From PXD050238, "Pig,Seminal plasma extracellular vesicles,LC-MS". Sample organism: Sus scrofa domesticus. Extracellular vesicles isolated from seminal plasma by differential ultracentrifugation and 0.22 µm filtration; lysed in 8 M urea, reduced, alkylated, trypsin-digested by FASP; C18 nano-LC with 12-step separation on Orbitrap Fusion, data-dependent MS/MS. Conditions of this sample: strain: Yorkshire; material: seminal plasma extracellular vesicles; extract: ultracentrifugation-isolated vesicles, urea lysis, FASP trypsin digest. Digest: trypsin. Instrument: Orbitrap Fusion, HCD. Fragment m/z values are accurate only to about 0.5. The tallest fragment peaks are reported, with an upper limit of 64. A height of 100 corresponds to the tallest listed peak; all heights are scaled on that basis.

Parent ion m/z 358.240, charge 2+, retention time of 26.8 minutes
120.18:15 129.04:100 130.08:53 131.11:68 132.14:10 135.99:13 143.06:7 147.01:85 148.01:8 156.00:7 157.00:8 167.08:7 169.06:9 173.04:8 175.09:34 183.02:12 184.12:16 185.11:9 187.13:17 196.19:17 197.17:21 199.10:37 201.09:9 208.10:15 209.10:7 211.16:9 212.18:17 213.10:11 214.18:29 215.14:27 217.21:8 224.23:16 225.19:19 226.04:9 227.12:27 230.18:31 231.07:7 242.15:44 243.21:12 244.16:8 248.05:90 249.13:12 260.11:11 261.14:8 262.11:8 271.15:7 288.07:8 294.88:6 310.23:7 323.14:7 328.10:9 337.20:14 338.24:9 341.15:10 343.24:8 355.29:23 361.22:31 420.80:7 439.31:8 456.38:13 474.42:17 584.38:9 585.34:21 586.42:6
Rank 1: IGALLTK (toss-up); LGALLTK (toss-up)
The I/L forms fit the peaks equally well.
Peak assignments for the first candidate:
120.18 15 ?
129.04 100 y1-H2O
130.08 53 ?
131.11 68 ?
132.14 10 ?
135.99 13 ?
143.06 7 a2
147.01 85 y1
148.01 8 ?
156.00 7 ?
157.00 8 ?
167.08 7 ?
169.06 9 ?
173.04 8 ?
175.09 34 ?
183.02 12 ?
184.12 16 ?
185.11 9 ?
187.13 17 ?
196.19 17 ?
197.17 21 ?
199.10 37 ?
201.09 9 ?
208.10 15 ?
209.10 7 ?
211.16 9 ?
212.18 17 ?
213.10 11 ?
214.18 29 a3
215.14 27 ?
217.21 8 ?
224.23 16 b3-H2O
225.19 19 ?
226.04 9 ?
227.12 27 ?
230.18 31 ?
231.07 7 ?
242.15 44 b3
243.21 12 ?
244.16 8 ?
248.05 90 y2
249.13 12 ?
260.11 11 ?
261.14 8 ?
262.11 8 ?
271.15 7 ?
288.07 8 ?
294.88 6 ?
310.23 7 ?
323.14 7 ?
328.10 9 ?
337.20 14 b4-H2O
338.24 9 ?
341.15 10 ?
343.24 8 y3-H2O
355.29 23 b4
361.22 31 y3
420.80 7 ?
439.31 8 ?
456.38 13 ?
474.42 17 y4
584.38 9 ?
585.34 21 ?
586.42 6 ?